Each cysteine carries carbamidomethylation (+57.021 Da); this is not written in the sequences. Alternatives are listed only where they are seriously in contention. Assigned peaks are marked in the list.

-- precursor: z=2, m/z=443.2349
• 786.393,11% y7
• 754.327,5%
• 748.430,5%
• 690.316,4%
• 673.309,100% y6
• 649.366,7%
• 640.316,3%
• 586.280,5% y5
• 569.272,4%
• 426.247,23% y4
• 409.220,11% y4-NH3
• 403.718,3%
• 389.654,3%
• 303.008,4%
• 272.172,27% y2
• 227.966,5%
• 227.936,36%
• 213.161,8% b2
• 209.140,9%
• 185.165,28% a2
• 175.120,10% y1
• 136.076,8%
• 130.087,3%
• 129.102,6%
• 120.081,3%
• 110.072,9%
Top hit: VISCPGPR (very strong, 99%)
Modifications: only the fixed ones; Molecular formula: C37H64N12O11S; Precursor error: +1.6 ppm; Matched intensity: 66%; Cleavages seen: 6 of 7; Measured neutral mass: 884.455 Da; Stretches of unproven order: P5-G6

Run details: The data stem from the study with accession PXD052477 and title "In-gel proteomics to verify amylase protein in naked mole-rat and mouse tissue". Organisms in this study: Mus musculus and Heterocephalus glaber. Proteolysis was carried out with trypsin. For these measurements the instrument was Orbitrap Exploris 480 and fragmentation was done by HCD.